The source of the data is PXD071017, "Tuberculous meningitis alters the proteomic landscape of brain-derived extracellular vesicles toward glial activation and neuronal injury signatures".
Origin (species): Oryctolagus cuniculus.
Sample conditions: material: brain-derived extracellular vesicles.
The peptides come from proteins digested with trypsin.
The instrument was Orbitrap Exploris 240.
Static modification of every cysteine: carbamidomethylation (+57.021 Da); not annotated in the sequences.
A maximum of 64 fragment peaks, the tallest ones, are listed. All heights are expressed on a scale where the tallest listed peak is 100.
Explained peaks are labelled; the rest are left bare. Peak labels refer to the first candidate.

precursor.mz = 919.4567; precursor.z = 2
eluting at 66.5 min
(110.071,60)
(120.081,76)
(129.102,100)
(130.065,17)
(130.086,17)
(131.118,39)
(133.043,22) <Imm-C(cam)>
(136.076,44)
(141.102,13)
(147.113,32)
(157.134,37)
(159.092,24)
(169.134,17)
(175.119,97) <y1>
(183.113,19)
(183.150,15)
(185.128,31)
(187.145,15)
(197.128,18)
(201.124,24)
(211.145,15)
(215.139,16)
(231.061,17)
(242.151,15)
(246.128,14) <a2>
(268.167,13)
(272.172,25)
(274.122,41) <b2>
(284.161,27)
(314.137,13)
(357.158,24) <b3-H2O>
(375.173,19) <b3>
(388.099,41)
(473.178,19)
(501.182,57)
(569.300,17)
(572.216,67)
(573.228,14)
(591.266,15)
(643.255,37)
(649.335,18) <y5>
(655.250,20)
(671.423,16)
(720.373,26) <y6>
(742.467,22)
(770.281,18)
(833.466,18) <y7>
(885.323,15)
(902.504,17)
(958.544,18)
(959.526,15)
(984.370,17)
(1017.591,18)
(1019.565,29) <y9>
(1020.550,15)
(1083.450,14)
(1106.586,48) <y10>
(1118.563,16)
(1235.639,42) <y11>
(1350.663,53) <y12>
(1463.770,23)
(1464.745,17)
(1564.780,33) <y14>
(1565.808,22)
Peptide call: LCTLDESVSLATMIER
Certainty: 99%
Runners-up: n/a
Calculated monoisotopic mass: 1836.8961 Da; Explained intensity: 27%; Source protein: NIF3-like protein 1 (NIF3L1, G1SZS0); Protein positions: 253-268; Organism: Oryctolagus cuniculus; Order taken from the database: L1-C2, V8-S9, T12-E15